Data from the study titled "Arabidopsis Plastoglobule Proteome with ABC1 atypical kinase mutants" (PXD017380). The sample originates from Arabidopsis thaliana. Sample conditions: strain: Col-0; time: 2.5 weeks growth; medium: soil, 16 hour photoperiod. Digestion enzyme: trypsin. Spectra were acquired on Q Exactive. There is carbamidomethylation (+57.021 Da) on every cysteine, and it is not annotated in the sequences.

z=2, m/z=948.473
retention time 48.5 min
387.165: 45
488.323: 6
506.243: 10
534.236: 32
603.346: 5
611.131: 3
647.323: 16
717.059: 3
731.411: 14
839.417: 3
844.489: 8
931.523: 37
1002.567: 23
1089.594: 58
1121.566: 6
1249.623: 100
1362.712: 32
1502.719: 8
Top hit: [Gln->pyro-Glu]-QQFFLCSASLQDIISR (0.99)
Share of listed intensity explained: 95% | Backbone bonds with an ion: 10 of 15 | Measured neutral mass: 1894.931 Da | Stretches of unproven order: Q1-F3, I13-R16
Fragment annotation: b3 (387.165); y4 (488.323); a4 (506.243); b4 (534.236); y5 (603.346); b5 (647.323); y6 (731.411); y7 (844.489); y8 (931.523); y9 (1002.567); y10 (1089.594); y11 (1249.623); y12 (1362.712)